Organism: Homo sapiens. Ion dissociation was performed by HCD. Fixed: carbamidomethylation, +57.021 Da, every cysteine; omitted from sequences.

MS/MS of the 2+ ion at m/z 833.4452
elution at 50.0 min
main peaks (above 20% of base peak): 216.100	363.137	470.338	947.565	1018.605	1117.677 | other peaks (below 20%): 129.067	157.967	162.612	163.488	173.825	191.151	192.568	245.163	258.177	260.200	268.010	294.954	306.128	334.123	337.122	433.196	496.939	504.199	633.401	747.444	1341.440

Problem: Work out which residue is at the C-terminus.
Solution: K, lysine.

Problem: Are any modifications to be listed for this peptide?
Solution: Yes. Mods: oxidation on M3.

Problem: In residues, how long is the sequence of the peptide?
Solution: Residues: 14.

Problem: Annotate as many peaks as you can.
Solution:
- 260.200: y2 +LK
- 470.338: y4 +PL
- 633.401: y5 +Y
- 747.444: y6 +N
- 947.565: y8 +SI
- 1018.605: y9 +A
- 1117.677: y10 +V
- 216.100: b2 +TN
- 363.137: b3 +M[Oxidation]
- 306.128: internal-M[Oxidation]W-CO
- 334.123: internal-M[Oxidation]W
- 433.196: internal-M[Oxidation]WV

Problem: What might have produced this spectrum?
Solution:
1. TNM[Oxidation]WVASINYPLLK, 0.99

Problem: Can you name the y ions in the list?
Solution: y2, y4, y5, y6, y8, y9 and y10.

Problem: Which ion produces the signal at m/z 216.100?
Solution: m/z 216.100 corresponds to b2, i.e. the first 2 residues (TN), charge 1+.

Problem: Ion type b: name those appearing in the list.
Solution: b2 and b3.

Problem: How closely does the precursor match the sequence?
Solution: The theoretical m/z is 833.4371, which gives an error of +9.7 ppm.